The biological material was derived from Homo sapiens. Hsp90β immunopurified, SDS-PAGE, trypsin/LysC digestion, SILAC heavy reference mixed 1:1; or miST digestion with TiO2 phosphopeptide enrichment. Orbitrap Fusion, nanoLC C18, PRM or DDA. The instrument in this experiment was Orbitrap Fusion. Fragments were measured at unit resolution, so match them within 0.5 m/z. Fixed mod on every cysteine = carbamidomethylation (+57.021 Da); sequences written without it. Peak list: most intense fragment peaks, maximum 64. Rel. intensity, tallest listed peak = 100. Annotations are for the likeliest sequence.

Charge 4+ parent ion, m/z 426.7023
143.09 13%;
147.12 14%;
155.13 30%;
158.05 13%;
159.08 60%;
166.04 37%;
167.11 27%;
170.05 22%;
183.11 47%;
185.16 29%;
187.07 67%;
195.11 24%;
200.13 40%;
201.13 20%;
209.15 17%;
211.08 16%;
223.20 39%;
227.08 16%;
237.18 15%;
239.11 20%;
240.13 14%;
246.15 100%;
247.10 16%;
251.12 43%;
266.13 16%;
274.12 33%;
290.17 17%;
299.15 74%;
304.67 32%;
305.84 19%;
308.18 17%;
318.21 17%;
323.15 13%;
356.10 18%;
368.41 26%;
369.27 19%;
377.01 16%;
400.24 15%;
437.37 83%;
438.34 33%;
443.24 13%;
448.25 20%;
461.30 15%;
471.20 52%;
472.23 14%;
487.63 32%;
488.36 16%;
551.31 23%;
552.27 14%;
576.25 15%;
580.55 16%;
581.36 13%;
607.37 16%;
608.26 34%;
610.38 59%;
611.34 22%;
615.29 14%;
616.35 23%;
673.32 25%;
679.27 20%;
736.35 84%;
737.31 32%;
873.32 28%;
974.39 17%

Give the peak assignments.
{"a2": 246.15, "y8": 736.35, "y9(2+)": 437.37, "y3": 299.15, "imm. W": 159.08, "y5": 471.20, "y6": 608.26, "b2": 274.12, "y10(2+)": 487.63, "y6(2+)": 304.67, "y8 M+1": 737.31, "y1": 185.16, "y9": 873.32, "y13(2+)": 616.35, "y7": 679.27, "y10": 974.39, "y5 M+1": 472.23}

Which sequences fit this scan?
SWAQASVTHGAHGDGGR(+10.01), almost certain

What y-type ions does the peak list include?
y1, y3, y5, y6, y7, y8, y9, y10 and y13.

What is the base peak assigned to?
For m/z 246.15, the assignment is a2: the first 2 residues (SW), charge 1+, minus CO.

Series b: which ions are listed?
b2.

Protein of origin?
Protein PRRC2A (PRRC2A, P48634), residues 141 to 157.